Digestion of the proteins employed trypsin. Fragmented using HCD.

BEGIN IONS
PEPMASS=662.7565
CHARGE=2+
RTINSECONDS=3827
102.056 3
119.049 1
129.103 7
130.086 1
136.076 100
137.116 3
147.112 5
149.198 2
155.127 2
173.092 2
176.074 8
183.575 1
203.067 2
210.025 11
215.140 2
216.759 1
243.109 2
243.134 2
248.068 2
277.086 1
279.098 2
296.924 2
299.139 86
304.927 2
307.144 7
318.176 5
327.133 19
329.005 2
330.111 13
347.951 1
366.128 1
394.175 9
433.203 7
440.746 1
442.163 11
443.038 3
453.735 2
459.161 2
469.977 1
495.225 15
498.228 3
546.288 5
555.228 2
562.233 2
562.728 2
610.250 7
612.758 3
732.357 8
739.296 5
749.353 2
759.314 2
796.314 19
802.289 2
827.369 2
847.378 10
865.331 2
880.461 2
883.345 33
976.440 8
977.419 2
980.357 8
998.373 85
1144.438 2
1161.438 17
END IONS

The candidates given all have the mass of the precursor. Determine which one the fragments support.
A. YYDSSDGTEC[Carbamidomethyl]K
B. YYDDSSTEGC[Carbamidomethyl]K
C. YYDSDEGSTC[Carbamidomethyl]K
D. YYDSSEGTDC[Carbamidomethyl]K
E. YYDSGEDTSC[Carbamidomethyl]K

YYDSGEDTSC[Carbamidomethyl]K, listed as E. Matched b and y ions: 8 for A, 7 for B, 9 for C, 9 for D and 12 for E.

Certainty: 99%
Ions assigned: 147.112 (y1+), 307.144 (y2+), 394.175 (y3+), 495.225 (y4+), 610.250 (y5+), 739.296 (y6+), 796.314 (y7+), 883.345 (y8+), 998.373 (y9+), 1161.438 (y10+), 327.133 (b2+), 442.163 (b3+), 129.103 (y1-H2O+), 130.086 (y1-NH3+), 865.331 (y8-H2O+), 980.357 (y9-H2O+), 299.139 (a2+), 203.067 (int(DS)), 248.068 (int(SC[Carbamidomethyl])), 279.098 (int(YD)), 366.128 (int(YDS)), 102.056 (immonium E), 136.076 (immonium Y)